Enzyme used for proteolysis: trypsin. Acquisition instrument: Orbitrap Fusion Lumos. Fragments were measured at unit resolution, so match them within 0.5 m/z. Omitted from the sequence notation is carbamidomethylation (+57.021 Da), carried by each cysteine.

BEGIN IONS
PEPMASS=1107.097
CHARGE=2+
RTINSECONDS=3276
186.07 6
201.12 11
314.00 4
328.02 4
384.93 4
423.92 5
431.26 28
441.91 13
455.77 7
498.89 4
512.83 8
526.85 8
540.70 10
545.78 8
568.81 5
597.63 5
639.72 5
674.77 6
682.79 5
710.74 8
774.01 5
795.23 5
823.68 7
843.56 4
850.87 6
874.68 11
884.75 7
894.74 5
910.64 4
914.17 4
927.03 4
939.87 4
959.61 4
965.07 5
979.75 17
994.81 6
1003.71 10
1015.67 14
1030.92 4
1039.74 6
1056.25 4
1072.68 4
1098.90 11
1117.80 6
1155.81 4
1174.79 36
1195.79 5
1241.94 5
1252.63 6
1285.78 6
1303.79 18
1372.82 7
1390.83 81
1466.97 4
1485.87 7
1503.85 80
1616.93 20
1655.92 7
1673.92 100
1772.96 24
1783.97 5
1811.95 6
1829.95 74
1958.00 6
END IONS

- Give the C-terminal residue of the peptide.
  Residue: arginine (R).

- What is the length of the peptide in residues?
  22 residues long.

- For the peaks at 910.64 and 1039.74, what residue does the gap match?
  They sit 129.10 apart, and that matches glutamate (E) (residue mass 129.04).

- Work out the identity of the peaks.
  - 1673.92: y16
- 1390.83: y13
- 1503.85: y14
- 1829.95: y18
- 1174.79: y11
- 1772.96: y17
- 1616.93: y15
- 1303.79: y12
- 979.75: y19++
- 874.68: y8
- 540.70: b6
- 1003.71: y9
- 710.74: b8
- 823.68: b9
- 1655.92: y16-H2O
- 1372.82: y13-H2O
- 1485.87: y14-H2O
- 1811.95: y18-H2O
- 1039.74: b11
- 1117.80: y10
- 1958.00: y19
- 1285.78: y12-H2O
- 682.79: a8
- 1783.97: b18
- 597.63: b7
- 910.64: b10

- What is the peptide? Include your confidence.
  #1 AIAKGVGIISEGNETVEDIAAR, probability 99%

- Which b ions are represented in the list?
  b6, b7, b8, b9, b10, b11 and b18.

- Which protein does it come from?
  Sodium/potassium-transporting ATPase subunit alpha (LOC110081459, A0ABM5F4D5), residues 630 to 651 (shared; other genes: 1).

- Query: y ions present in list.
  y8, y9, y10, y11, y12, y13, y14, y15, y16, y17, y18 and y19.